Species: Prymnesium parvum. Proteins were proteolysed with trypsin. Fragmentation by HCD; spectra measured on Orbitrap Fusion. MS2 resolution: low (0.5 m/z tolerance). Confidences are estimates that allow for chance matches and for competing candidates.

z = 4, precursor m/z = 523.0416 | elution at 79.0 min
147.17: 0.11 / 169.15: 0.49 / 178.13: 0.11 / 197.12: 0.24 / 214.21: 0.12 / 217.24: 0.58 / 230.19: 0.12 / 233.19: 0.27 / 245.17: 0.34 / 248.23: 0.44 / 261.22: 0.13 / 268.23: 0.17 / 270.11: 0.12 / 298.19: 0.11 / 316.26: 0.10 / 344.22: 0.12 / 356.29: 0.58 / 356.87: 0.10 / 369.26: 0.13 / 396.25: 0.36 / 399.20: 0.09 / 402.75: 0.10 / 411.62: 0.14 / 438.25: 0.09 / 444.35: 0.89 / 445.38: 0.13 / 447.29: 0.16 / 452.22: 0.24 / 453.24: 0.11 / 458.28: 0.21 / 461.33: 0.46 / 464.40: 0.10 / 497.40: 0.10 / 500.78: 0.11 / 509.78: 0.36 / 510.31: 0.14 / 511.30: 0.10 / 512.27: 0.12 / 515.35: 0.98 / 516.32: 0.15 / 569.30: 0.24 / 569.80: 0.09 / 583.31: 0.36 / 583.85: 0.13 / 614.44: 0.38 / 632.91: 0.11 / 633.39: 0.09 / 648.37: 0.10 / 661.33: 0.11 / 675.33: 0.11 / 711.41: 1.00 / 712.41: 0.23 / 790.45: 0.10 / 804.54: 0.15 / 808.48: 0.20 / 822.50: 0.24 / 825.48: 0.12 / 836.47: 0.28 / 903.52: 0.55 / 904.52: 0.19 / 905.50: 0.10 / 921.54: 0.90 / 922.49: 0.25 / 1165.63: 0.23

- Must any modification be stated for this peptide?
  The answer is no.

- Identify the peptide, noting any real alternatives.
  #1 IFLHHSSVPFVNPVAPVTK (99%)

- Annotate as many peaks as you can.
  y1 = 147.17, y2 = 248.23, y4 = 444.35, y5 = 515.35, y6 = 614.44, y7 = 711.41, y8 = 825.48, b2 = 261.22, b5 = 648.37, b7 = 822.50, b8(2+) = 461.33, b9(2+) = 509.78, b10 = 1165.63, b10(2+) = 583.31, b11(2+) = 632.91, y2-18 = 230.19, y5-18 = 497.40, y8-17 = 808.48, b7-18 = 804.54, b8-18 = 903.52, b9-18(2+) = 500.78, a2 = 233.19, b3-18 or y7(2+) = 356.29, b8 or b17(2+) = 921.54, y4+i = 445.38, y5+i = 516.32, y7+i = 712.41, b8-18+i = 904.52

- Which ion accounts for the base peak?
  The signal at m/z 711.41 is annotated y7: the last 7 residues (PVAPVTK), charge 1+.

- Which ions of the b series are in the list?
  b2, b5, b7, b8, b9, b10 and b11.

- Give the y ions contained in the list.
  y1, y2, y4, y5, y6, y7 and y8.